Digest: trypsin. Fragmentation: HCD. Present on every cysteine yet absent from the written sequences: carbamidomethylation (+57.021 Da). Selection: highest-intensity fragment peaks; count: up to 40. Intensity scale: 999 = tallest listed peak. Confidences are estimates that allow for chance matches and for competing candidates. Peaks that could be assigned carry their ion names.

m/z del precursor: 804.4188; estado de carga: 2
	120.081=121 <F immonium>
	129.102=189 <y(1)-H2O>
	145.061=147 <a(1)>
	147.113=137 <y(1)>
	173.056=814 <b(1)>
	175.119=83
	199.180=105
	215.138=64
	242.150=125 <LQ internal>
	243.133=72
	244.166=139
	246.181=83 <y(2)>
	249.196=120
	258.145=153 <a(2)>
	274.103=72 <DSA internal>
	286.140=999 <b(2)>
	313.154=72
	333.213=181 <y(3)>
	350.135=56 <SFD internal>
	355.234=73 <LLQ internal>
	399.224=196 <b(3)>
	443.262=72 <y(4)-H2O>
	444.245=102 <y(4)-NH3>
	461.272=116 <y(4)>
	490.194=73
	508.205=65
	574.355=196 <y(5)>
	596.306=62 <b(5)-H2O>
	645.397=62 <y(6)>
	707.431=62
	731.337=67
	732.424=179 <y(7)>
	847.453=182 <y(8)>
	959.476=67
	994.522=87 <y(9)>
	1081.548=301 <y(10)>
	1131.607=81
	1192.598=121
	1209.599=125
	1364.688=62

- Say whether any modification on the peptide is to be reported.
  Yes. Modification list: carbamylation on the N-terminus.

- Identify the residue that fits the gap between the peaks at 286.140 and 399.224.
  The match is leucine or isoleucine (L/I): gap 113.084, residue mass 113.084.

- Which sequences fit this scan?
  (carb)-ELLQSFDSALQSVK 99%